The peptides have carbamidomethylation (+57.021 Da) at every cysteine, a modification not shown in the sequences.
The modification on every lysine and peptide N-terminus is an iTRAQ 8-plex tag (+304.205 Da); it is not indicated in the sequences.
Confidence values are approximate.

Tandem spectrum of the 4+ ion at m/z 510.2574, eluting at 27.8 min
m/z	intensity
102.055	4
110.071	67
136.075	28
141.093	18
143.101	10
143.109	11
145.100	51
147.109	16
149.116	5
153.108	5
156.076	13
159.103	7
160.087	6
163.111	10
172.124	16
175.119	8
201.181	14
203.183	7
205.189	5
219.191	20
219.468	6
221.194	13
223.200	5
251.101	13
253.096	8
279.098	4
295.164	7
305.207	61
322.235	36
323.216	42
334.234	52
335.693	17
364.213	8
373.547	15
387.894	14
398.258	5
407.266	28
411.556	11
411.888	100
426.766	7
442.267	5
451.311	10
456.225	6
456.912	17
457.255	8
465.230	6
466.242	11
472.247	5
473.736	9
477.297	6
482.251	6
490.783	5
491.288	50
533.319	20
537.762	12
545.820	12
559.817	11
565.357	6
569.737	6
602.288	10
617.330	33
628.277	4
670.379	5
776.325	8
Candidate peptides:
- LDHLVEGGHGDEHYR - fairly high, 90%
Modified residues: only the fixed ones | Molecular formula: C81[13C]7H132N27[15N]O28 | Theoretical neutral mass: 2036.9971 Da | Error: +1.7 ppm | Intensity explained: 16% | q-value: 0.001 | Source protein: Dedicator of cytokinesis protein 1 (C7M84_011360, A0A3R7QKJ2) | Location: 875-889 | Species: Penaeus vannamei | Observed mass: 2037.000 Da
Fragment assignments:
110.071	imm. H
136.075	imm. Y
533.319	b2+
335.693	b3++
175.119	y1+
776.325	y6+
569.737	y10-H2O++
670.379	b3+
102.055	imm. E
628.277	y11++

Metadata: Sample: Penaeus vannamei. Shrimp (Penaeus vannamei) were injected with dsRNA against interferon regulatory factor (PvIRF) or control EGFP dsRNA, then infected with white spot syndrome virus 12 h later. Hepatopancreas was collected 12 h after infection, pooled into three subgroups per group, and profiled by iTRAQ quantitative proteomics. Sample details: material: hepatopancreas; treatment: white spot syndrome virus infection; time: 12 h post infection. The enzyme used for digestion was trypsin. Mass spectrometer used: Q Exactive HF.